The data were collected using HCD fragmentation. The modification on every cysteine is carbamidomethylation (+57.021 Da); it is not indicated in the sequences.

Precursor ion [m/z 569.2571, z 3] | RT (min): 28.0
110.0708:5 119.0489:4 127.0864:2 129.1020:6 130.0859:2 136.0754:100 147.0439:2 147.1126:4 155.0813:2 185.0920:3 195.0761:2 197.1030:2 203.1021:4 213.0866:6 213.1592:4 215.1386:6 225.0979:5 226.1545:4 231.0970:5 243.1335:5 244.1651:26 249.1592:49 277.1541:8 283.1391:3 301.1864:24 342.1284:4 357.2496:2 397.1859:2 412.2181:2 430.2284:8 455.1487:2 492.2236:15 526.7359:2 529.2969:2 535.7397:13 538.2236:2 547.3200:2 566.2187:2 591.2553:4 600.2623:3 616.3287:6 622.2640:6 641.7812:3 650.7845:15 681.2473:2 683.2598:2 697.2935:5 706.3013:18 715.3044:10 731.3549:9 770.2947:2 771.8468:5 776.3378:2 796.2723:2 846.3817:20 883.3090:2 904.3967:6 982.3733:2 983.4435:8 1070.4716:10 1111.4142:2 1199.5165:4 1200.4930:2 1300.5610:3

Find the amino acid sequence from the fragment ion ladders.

At charge 3+, a precursor m/z of 569.2571 gives a neutral mass of 1704.749 Da.

y series, read from the C-terminus, starting from water plus a proton (19.018):
y1 147.1126: +128.0948 = K
y2 244.1651: +97.0525 = P
y3 301.1864: +57.0213 = G
y4 430.2284: +129.0420 = E
y5 529.2969: +99.0685 = V
y6 616.3287: +87.0318 = S
y7 731.3549: +115.0262 = D
y8 846.3817: +115.0268 = D
y9 983.4435: +137.0618 = H
y10 1070.4716: +87.0281 = S
y11 1199.5165: +129.0449 = E
y12 1300.5610: +101.0445 = T
Delta (MH+ - last y): 405.20 = a gap (residues unknown)

Partial sequence: [gap 405.20]TESHDDSVEGPK.

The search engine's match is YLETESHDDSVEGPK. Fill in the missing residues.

YLE weighs 405.190, for the gap of 405.20.
The whole peptide comes to 1704.748 Da, against 1704.749 measured.

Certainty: almost certain, 99%
Ions assigned:
imm H: 110.0708
int. GP-CO: 127.0864
y(1)-H2O: 129.1020
y(1)-NH3: 130.0859
imm Y: 136.0754
y(1): 147.1126
int. GP: 155.0813
int. SH-CO: 197.1030
int. ET-CO: 203.1021
int. ET-H2O: 213.0866
int. LE-CO: 215.1386
int. SH: 225.0979
y(2)-H2O: 226.1545
int. ET: 231.0970
int. LE: 243.1335
y(2): 244.1651
a(2): 249.1592
b(2): 277.1541
y(3): 301.1864
y(4)-H2O: 412.2181
y(4): 430.2284
int. SHDD: 455.1487
y(9)^2: 492.2236
y(10)-H2O^2: 526.7359
y(5): 529.2969
y(10)^2: 535.7397
y(11)-H2O^2: 591.2553
y(11)^2: 600.2623
y(6): 616.3287
y(12)-H2O^2: 641.7812
y(12)^2: 650.7845
y(13)-H2O^2: 706.3013
y(13)^2: 715.3044
y(7): 731.3549
y(14)^2: 771.8468
y(8): 846.3817
y(9): 983.4435
y(10): 1070.4716
y(11): 1199.5165
y(12): 1300.5610